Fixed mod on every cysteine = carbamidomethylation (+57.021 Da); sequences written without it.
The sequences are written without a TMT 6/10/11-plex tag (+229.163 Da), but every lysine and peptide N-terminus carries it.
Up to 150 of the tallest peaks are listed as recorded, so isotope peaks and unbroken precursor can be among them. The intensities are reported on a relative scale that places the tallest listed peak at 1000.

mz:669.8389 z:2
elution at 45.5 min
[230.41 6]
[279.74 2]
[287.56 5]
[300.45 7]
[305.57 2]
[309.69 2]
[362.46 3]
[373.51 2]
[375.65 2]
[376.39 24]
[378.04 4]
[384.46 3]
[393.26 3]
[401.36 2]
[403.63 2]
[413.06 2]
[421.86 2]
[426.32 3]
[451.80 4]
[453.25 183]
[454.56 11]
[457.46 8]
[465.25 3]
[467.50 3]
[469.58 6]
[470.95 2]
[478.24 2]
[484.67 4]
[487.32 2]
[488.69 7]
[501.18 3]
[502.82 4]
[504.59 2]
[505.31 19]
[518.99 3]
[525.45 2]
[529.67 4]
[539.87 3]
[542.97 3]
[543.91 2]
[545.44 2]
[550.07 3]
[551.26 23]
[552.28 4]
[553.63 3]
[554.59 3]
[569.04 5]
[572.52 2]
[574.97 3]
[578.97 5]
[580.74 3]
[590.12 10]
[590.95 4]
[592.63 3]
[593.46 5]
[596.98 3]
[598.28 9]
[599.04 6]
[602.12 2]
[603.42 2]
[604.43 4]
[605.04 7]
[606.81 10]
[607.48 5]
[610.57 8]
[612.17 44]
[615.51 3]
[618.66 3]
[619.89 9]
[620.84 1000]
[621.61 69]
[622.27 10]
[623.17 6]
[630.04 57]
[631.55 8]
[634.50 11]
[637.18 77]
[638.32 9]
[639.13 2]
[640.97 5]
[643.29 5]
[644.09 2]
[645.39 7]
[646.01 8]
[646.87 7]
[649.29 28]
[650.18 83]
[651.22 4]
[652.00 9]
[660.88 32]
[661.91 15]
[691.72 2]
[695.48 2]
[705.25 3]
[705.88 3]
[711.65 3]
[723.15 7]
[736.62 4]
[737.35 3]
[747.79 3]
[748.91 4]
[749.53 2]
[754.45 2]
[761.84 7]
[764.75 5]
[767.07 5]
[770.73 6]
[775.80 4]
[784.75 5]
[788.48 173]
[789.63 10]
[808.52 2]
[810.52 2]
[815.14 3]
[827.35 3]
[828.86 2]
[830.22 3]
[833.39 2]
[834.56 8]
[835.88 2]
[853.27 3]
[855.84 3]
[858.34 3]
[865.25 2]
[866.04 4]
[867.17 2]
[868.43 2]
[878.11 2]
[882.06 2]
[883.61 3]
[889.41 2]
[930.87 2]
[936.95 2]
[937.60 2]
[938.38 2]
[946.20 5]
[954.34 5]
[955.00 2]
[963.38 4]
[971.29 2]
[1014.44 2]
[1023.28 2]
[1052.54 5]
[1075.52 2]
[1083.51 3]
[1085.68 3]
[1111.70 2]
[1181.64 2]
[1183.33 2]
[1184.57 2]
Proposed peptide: GPS[+79.9663]PGEEK - near certain
Modified residues: phosphorylation on S3
Error: -0.1 ppm
Explained intensity: 61%
Backbone bonds with an ion: 2 of 7
Protein: Brefeldin A-inhibited guanine nucleotide-exchange protein 3 (Arfgef3, Q3UGY8)
Protein positions: 1734-1741
Residues whose order the peaks leave open: G1-S3, P4-E7
Identified fragments:
| m/z | ion |
|---|---|
| 620.84 | precursor-H3PO4++ |
| 453.25 | b(3)-H3PO4 |
| 788.48 | y(5) |
| 660.88 | precursor-H2O++ |
| 376.39 | y(1) |
| 551.26 | b(3) |
| 789.63 | y(5) 13C |
| 552.28 | b(3) 13C |

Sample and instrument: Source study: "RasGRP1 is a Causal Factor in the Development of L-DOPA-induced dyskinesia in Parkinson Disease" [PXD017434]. Species: Mus musculus. Striatum lysed in RIPA, acetone precipitated, reduced/alkylated, trypsin digested, TMT labelled and pooled; phosphopeptides enriched with Fe-NTA; nanoLC on PepMap C18 (240 min gradient), Orbitrap Fusion SPS-MS3. Sample conditions: material: striatum; treatment: L-DOPA; extract: phosphopeptide enrichment (Fe-NTA). The proteins underwent trypsin digestion. Instrument: Orbitrap Fusion (fragmentation by CID). Fragments were measured at unit resolution, so match them within 0.5 m/z.